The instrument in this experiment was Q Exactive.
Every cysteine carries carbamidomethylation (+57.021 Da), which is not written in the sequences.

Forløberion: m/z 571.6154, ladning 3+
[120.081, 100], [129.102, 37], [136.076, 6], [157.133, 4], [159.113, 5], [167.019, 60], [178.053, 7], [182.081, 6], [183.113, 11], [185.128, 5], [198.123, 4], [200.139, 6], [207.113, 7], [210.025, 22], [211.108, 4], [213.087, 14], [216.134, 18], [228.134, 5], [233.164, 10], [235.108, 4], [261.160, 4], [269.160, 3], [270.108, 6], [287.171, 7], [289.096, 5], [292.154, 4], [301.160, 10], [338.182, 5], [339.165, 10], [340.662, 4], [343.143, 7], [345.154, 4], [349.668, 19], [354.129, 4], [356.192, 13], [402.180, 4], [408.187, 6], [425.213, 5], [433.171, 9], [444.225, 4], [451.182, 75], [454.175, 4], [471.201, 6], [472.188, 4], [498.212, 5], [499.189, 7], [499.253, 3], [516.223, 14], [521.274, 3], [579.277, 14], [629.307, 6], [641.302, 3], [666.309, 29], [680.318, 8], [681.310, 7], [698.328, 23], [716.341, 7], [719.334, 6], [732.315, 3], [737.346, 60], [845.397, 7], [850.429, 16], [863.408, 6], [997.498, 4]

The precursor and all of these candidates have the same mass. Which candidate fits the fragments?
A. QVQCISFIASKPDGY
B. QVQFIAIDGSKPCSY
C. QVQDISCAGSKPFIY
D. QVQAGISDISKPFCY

QVQCISFIASKPDGY, choice A. Compare the matched b and y ions: 15 for A, 3 for B, 4 for C and 3 for D.

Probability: 0.99
Annotation: {"120.081": "imm. F", "136.076": "imm. Y", "157.133": "int. IA-CO", "182.081": "y1", "185.128": "int. IA", "198.123": "int. SK-H2O", "200.139": "a2", "207.113": "int. SF-CO", "211.108": "b2-NH3", "213.087": "int. PD", "216.134": "int. SK", "228.134": "b2", "233.164": "int. FI-CO", "235.108": "int. SF", "261.160": "int. FI", "269.160": "int. ASK-H2O", "270.108": "int. PDG", "287.171": "int. ASK", "289.096": "int. QC", "338.182": "b3-H2O", "339.165": "b3-NH3", "354.129": "y3", "356.192": "b3", "402.180": "int. QCI", "433.171": "y4-H2O", "451.182": "y4", "498.212": "b4-H2O", "499.253": "y9^2+", "516.223": "b4", "579.277": "y5", "629.307": "b5", "666.309": "y6", "698.328": "b6-H2O", "716.341": "b6", "719.334": "y7-H2O", "737.346": "y7", "845.397": "b7-H2O", "850.429": "y8", "863.408": "b7", "997.498": "y9"}